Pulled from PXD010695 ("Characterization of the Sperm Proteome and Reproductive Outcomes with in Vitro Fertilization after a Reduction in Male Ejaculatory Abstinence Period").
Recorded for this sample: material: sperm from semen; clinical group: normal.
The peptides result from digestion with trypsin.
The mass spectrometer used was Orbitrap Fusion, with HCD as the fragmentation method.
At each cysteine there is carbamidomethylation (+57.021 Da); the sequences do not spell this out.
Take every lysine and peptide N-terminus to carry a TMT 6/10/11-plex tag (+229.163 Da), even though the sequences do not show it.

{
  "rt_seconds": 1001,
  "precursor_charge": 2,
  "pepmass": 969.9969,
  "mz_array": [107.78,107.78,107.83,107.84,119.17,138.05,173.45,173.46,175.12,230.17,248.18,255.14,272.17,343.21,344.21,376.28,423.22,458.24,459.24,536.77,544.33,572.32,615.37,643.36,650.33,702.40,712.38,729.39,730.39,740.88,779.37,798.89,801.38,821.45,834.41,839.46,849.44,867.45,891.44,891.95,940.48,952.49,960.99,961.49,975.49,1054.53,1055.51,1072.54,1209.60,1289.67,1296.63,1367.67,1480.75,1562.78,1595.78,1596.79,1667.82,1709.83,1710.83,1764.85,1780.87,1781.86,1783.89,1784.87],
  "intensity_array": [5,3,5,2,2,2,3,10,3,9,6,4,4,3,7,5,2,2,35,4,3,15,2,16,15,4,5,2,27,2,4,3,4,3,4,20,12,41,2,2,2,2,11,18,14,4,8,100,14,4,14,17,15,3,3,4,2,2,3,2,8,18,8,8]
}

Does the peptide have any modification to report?
No modifications to list.

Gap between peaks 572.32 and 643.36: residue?
Delta = 71.04; match: alanine (A) (residue mass 71.04).

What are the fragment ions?
y1: 175.12
intact tag: 230.17
y2-NH3: 255.14
y2: 272.17
y3: 343.21
b1: 344.21
PPVE internal: 423.22
b2: 459.24
y10++: 536.77
a3: 544.33
b3: 572.32
a4: 615.37
b4: 643.36
y6: 650.33
a5: 702.40
b5-H2O: 712.38
b5: 730.39
y14++: 740.88
y7: 779.37
b13++: 798.89
b14++: 834.41
a6: 839.46
b6-H2O: 849.44
b6: 867.45
p-H2O++: 960.99
p-NH3++: 961.49
y9: 975.49
y10-H2O: 1054.53
y10-NH3: 1055.51
y10: 1072.54
y11: 1209.60
b10: 1289.67
y12: 1296.63
y13: 1367.67
y14: 1480.75
y15: 1595.78
b13: 1596.79
b14: 1667.82

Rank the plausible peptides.
NDIASHPPVEGSYAPR 99%

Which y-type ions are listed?
y1, y2, y3, y6, y7, y9, y10, y11, y12, y13, y14 and y15.

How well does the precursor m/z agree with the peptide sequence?
theoretical_mz=969.9972; error=-0.3 ppm.